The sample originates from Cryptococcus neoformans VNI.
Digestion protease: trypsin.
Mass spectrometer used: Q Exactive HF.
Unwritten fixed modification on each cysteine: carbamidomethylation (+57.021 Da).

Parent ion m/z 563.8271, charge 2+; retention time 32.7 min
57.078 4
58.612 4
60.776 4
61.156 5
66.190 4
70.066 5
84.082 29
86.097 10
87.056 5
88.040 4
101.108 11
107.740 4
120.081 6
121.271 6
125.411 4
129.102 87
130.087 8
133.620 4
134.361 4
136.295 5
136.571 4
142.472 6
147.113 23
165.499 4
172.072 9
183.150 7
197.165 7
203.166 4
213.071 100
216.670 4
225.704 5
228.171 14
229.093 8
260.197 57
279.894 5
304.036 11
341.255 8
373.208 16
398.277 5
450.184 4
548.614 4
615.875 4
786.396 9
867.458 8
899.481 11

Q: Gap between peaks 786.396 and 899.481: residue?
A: It works out to 113.085, which fits leucine or isoleucine (L/I) (residue mass 113.084).

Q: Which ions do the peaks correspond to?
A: 147.113 = y1 +K, 260.197 = y2 +I, 786.396 = y8, 899.481 = y9 +L, 228.171 = b2 +KV, 341.255 = b3 +L, 398.277 = b4 +G, 867.458 = b9, 129.102 = y1-H2O, 130.087 = y1-NH3, 101.108 = a1, 70.066 = imm(P), 84.082 = imm(K-NH3), 86.097 = imm(L/I), 88.040 = imm(D)

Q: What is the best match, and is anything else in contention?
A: KVLGPEGADIK
Match confidence: 99%

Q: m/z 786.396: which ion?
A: m/z: 786.396 | Ion: y8 | Description: the last 8 residues (GPEGADIK), charge 1+

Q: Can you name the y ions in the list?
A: y1, y2, y8 and y9.

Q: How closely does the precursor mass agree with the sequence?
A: Calculated m/z: 563.8270; error: +0.2 ppm.

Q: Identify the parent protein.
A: Pyruvate kinase (CNAG_01820, J9VX99), residues 280 to 290.